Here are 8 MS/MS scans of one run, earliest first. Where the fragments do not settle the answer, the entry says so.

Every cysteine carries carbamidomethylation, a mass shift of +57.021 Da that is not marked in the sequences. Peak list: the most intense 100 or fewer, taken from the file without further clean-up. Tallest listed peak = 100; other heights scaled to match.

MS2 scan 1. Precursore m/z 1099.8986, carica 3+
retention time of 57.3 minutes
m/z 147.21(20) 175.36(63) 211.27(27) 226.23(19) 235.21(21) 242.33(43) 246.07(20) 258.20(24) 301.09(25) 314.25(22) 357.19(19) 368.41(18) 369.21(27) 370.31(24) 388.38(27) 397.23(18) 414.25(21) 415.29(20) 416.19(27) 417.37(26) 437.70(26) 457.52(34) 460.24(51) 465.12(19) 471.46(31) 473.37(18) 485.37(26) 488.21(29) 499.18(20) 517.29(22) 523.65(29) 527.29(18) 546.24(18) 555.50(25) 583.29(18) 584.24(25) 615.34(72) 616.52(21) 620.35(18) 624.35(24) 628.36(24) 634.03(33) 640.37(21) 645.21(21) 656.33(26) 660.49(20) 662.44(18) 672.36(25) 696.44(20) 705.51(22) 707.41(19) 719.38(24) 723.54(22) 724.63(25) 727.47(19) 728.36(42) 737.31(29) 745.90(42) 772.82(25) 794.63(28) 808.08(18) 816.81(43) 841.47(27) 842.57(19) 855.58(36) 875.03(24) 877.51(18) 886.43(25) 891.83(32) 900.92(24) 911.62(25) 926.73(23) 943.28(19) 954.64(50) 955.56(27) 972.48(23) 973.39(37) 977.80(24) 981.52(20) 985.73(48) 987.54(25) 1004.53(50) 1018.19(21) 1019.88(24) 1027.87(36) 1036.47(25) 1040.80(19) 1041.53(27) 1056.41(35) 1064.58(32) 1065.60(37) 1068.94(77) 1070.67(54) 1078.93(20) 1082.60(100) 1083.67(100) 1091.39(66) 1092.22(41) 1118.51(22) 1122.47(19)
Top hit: unknown
Measured neutral mass: 3296.674 Da

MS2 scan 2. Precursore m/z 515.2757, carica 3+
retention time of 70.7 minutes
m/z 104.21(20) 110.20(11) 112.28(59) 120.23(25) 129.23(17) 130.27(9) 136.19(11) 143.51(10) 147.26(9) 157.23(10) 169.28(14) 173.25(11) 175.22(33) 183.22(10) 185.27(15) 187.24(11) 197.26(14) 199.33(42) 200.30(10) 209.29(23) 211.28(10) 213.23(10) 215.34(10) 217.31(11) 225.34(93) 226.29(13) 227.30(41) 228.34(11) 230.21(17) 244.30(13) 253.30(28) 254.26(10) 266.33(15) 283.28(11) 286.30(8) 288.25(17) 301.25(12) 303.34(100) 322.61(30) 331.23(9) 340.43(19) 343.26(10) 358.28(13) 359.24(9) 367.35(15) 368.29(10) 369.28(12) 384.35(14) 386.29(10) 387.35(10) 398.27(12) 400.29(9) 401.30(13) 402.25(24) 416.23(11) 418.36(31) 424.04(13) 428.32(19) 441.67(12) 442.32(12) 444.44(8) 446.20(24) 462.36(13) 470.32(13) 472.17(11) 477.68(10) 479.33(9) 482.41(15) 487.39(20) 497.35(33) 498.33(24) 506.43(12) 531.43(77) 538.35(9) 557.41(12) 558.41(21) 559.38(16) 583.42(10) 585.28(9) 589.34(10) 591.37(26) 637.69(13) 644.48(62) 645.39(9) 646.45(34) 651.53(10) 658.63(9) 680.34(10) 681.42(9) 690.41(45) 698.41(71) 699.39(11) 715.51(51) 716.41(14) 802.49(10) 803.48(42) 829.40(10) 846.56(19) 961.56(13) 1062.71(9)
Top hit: [Delta:H(2)C(2)]-LLNDTDMAIIDKR (highly likely, 85%); none of these (less likely, 15%)
Modifications: an acetaldehyde adduct on the N-terminus; Precursor error: -1.5 ppm; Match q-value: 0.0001; Measured neutral mass: 1542.805 Da
Explained peaks: 175.22: y1 | 303.34: y2 | 418.36: y3 | 531.43: y4 | 644.48: y5 | 715.51: y6 | 358.28: y6++ | 846.56: y7 | 424.04: y7++ | 961.56: y8 | 1062.71: y9 | 589.34: y10++ | 646.45: y11++ | 253.30: b2 | 367.35: b3 | 482.41: b4 | 583.42: b5 | 698.41: b6 | 829.40: b7 | 157.23: y1-H2O | 286.30: y2-NH3 | 400.29: y3-H2O | 401.30: y3-NH3 | 112.28: a1 | 225.34: a2 | 104.21: imm. M | 645.39: y5 M+1 | 699.39: b6 M+1 | 716.41: y6 M+1

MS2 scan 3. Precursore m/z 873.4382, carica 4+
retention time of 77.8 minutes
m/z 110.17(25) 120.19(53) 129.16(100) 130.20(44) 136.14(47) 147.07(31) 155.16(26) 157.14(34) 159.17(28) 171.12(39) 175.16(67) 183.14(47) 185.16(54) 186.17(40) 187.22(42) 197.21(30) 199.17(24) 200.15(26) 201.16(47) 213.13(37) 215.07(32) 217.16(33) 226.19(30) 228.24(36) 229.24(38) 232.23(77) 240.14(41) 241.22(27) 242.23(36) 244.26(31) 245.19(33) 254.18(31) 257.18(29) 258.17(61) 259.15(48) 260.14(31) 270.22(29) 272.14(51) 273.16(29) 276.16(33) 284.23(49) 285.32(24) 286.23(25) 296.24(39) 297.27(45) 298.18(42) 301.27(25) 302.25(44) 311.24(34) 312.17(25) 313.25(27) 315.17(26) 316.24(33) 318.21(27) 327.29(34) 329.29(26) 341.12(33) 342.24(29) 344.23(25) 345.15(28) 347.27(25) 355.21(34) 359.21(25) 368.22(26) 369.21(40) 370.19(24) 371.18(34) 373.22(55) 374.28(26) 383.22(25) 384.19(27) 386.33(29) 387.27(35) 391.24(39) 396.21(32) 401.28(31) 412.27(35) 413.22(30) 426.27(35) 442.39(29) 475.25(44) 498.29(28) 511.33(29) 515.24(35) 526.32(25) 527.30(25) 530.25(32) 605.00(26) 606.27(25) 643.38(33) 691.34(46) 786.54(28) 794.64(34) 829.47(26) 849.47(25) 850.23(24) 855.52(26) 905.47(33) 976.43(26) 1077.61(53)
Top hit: GAEEGAVTSTTPFGVELQQPADKVTATITDKDGR picked at isotope +1 (highly likely, 90%)
Modifications: none; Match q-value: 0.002; Measured neutral mass: 3489.724 Da (M+1 peak)
Explained peaks: 175.16: y1 | 232.23: y2 | 347.27: y3 | 475.25: y4 | 691.34: y6 | 905.47: y8 | 1077.61: y10 | 129.16: b2 | 258.17: b3 | 387.27: b4 | 515.24: b6 | 157.14: y1-H2O | 369.21: b4-H2O | 359.21: a4 | 976.43: y9 or a11 | 120.19: imm. F

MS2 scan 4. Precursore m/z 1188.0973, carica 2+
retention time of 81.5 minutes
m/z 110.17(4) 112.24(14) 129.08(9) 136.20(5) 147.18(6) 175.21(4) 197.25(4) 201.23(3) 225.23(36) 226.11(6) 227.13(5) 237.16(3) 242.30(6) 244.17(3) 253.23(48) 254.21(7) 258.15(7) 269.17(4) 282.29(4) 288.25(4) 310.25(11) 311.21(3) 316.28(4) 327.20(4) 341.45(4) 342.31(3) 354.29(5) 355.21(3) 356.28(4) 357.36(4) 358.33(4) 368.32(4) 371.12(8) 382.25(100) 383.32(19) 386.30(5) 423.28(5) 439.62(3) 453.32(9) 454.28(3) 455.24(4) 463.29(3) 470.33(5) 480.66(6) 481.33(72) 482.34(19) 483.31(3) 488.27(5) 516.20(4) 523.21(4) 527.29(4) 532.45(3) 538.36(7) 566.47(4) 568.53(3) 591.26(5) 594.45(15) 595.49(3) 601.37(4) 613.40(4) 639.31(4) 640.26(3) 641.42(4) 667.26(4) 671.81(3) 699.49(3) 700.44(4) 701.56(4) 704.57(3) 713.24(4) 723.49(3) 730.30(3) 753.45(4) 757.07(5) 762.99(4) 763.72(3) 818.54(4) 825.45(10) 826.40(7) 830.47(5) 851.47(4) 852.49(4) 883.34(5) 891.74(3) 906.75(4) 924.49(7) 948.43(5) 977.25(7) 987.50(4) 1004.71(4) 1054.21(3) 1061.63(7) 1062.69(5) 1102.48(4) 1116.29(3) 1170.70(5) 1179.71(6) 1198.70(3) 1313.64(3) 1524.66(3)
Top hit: [Delta:H(2)C(2)]-ILEVLQEPDNHHVSAEDLYK (highly likely, 90%)
Modifications: an acetaldehyde adduct on the N-terminus; Precursor error: -0.2 ppm; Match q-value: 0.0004; Measured neutral mass: 2374.180 Da
Explained peaks: 147.18: y1 | 310.25: y2 | 423.28: y3 | 538.36: y4 | 825.45: y7 | 924.49: y8 | 1061.63: y9 | 1198.70: y10 | 1524.66: y13 | 253.23: b2 | 382.25: b3 | 481.33: b4 | 594.45: b5 | 851.47: b7 | 129.08: y1-H2O | 463.29: b4-H2O | 704.57: b6-H2O | 112.24: a1 | 225.23: a2 | 354.29: a3 | 453.32: a4 | 566.47: a5 | 110.17: imm. H | 136.20: imm. Y | 383.32: b3 M+1 | 482.34: b4 M+1 | 595.49: b5 M+1 | 1062.69: y9 M+1

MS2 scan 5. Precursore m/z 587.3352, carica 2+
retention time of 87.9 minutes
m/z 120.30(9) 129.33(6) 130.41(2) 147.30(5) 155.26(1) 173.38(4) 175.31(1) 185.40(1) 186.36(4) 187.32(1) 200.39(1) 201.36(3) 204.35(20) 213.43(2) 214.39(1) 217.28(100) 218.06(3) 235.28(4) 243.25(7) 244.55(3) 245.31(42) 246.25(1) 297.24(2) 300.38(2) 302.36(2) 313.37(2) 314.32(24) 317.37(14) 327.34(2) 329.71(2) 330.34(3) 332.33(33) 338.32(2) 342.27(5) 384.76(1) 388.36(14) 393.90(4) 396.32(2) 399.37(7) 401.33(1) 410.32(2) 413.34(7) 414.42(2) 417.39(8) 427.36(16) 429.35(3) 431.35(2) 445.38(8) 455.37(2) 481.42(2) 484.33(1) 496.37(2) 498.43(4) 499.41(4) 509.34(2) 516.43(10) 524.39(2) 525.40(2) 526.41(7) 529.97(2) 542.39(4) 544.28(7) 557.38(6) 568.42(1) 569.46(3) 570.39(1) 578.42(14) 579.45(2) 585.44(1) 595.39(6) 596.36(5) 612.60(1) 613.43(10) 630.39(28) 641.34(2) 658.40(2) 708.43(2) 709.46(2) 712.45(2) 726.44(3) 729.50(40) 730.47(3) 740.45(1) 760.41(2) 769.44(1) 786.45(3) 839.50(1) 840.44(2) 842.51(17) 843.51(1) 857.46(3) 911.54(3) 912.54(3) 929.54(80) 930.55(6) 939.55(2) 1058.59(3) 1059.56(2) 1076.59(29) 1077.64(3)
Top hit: PFSIVNQALGK (almost certain, 99%)
Modifications: none; Precursor error: +0.4 ppm; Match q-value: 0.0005; Measured neutral mass: 1172.656 Da
Explained peaks: 147.30: y1 | 204.35: y2 | 317.37: y3 | 388.36: y4 | 516.43: y5 | 630.39: y6 | 729.50: y7 | 842.51: y8 | 929.54: y9 | 1076.59: y10 | 245.31: b2 | 332.33: b3 | 445.38: b4 | 544.28: b5 | 658.40: b6 | 786.45: b7 | 857.46: b8 | 300.38: y3-NH3 | 498.43: y5-H2O | 613.43: y6-NH3 | 911.54: y9-H2O | 912.54: y9-NH3 | 314.32: b3-H2O | 427.36: b4-H2O | 526.41: b5-H2O | 840.44: b8-NH3 | 217.28: a2 | 417.39: a4 | 578.42: prec-H2O++ | 120.30: imm. F | 730.47: y7 M+1 | 843.51: y8 M+1 | 930.55: y9 M+1 | 1077.64: y10 M+1

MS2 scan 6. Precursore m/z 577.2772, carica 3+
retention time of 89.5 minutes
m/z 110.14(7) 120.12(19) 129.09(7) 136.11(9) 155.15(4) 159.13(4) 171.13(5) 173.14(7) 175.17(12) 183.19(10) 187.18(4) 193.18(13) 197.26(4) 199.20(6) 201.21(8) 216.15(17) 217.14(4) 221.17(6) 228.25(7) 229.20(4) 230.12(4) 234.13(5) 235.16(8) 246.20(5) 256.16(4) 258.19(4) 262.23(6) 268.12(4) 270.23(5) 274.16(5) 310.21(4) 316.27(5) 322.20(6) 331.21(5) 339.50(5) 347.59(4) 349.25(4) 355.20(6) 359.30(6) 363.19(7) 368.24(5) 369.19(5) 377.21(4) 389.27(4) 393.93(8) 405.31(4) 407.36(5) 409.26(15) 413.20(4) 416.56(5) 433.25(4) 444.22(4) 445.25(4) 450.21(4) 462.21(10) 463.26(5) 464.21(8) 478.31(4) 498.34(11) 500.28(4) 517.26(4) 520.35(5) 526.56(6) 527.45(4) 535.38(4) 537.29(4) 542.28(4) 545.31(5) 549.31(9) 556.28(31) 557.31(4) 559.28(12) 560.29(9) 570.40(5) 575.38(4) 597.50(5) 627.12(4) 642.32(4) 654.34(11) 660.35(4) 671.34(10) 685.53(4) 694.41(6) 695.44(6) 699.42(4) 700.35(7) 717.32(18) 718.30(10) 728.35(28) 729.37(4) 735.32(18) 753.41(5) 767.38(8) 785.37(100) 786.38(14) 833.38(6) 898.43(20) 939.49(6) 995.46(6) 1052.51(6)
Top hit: TNFSLS[Formyl]GPLGGDFSFR (more likely than not, 70%); TNFS[Formyl]LSGPLGGDFSFR (less likely, 20%)
Measured neutral mass: 1728.810 Da
Explained peaks for the first candidate: 175.17: y1 | 322.20: y2 | 409.26: y3 | 556.28: y4 | 671.34: y5 | 728.35: y6 | 785.37: y7 | 898.43: y8 | 995.46: y9 | 498.34: y9++ | 1052.51: y10 | 216.15: b2 | 363.19: b3 | 450.21: b4 | 735.32: b7 | 654.34: y5-NH3 | 767.38: y7-H2O | 545.31: b5-H2O | 660.35: b6-H2O | 717.32: b7-H2O | 464.21: b9-H2O++ | 120.12: imm. F | 557.31: y4 M+1 | 729.37: y6 M+1 | 786.38: y7 M+1

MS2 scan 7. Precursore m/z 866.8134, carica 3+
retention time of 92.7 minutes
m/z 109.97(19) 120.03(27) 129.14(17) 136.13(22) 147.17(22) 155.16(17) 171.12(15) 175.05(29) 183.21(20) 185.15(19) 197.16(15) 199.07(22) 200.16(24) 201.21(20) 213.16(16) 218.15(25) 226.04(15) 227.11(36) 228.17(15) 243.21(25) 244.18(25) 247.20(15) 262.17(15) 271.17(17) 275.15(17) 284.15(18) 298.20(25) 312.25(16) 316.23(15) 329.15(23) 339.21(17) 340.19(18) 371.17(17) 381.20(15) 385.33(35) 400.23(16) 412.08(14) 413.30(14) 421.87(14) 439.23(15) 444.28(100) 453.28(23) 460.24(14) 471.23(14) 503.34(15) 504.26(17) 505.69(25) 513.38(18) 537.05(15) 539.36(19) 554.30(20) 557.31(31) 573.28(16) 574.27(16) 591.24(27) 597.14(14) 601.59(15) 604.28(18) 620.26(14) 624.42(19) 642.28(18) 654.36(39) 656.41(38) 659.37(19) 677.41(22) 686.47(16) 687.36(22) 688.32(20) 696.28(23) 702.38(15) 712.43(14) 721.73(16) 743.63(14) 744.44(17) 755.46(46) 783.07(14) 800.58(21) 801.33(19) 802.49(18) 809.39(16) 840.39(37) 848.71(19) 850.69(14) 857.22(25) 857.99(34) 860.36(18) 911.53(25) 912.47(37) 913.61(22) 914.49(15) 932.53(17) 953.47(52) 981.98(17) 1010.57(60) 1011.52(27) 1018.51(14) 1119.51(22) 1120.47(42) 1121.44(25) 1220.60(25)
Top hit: [Delta:H(2)C(2)]-LGQSQHYLGPLNGPELLVVLPEAK (highly likely, 85%); none of these (less likely, 15%)
Modifications: an acetaldehyde adduct on the N-terminus; Precursor error: -1.3 ppm; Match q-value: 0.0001; Measured neutral mass: 2597.418 Da
Explained peaks: 147.17: y1 | 218.15: y2 | 444.28: y4 | 557.31: y5 | 656.41: y6 | 755.46: y7 | 197.16: b2 | 677.41: b6 | 339.21: b6++ | 840.39: b7 | 953.47: b8 | 1010.57: b9 | 554.30: b10++ | 1220.60: b11 | 696.28: b13++ | 809.39: b15++ | 129.14: y1-H2O | 200.16: y2-H2O | 329.15: y3-H2O or y6++ | 687.36: b13-H2O++ or y19+++ | 109.97: imm. H | 136.13: imm. Y | 1011.52: b9 M+1

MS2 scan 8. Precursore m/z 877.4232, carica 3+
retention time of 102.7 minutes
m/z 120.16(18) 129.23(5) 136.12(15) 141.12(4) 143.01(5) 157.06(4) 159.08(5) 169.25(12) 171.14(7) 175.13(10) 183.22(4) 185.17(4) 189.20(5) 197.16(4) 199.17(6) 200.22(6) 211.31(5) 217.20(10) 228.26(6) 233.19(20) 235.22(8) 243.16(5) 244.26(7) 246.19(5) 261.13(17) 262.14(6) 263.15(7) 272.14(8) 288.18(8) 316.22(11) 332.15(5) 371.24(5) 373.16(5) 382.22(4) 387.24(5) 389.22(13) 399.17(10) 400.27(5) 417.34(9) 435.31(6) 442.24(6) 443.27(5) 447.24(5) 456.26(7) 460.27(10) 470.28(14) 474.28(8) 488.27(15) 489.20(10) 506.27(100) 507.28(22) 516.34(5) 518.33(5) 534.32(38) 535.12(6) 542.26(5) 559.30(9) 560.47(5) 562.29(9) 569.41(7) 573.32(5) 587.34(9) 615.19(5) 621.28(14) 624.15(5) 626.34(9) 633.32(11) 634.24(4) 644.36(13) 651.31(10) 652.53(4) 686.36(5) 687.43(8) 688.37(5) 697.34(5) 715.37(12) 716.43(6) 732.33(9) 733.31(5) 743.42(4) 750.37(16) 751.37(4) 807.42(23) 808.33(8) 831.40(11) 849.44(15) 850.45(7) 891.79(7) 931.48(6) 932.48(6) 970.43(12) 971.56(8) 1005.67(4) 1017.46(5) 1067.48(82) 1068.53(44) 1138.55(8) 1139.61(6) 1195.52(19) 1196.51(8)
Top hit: DTN[Deamidated]GVYVVPAFTGLGAPYWDPYAR (almost certain, 98%)
Modifications: deamidation on N3; Precursor error: -0.4 ppm; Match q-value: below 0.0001; Measured neutral mass: 2629.248 Da
Explained peaks: 175.13: y1 | 246.19: y2 | 506.27: y4 | 621.28: y5 | 807.42: y6 | 970.43: y7 | 1067.48: y8 | 534.32: y8++ | 1138.55: y9 | 1195.52: y10 | 217.20: b2 | 332.15: b3 | 389.22: b4 | 488.27: b5 | 651.31: b6 | 750.37: b7 | 849.44: b8 | 1017.46: b10 | 470.28: b5-H2O | 732.33: b7-H2O | 189.20: a2 | 460.27: a5 | 633.32: b6-H2O or b12++ | 831.40: b8-H2O or b17++ | 120.16: imm. F | 136.12: imm. Y | 159.08: imm. W | 507.28: y4 M+1 | 751.37: b7 M+1 | 808.33: y6 M+1 | 850.45: b8 M+1 | 971.56: y7 M+1 | 1068.53: y8 M+1 | 1139.61: y9 M+1 | 1196.51: y10 M+1

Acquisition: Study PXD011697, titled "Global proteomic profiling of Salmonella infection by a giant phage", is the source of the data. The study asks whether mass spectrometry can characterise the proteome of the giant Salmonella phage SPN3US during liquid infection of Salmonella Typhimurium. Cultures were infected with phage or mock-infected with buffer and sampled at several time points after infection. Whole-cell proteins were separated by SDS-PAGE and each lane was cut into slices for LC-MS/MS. The proteins underwent trypsin digestion. Which instrument? Orbitrap Fusion Lumos. MS2 resolution: low (0.5 m/z tolerance).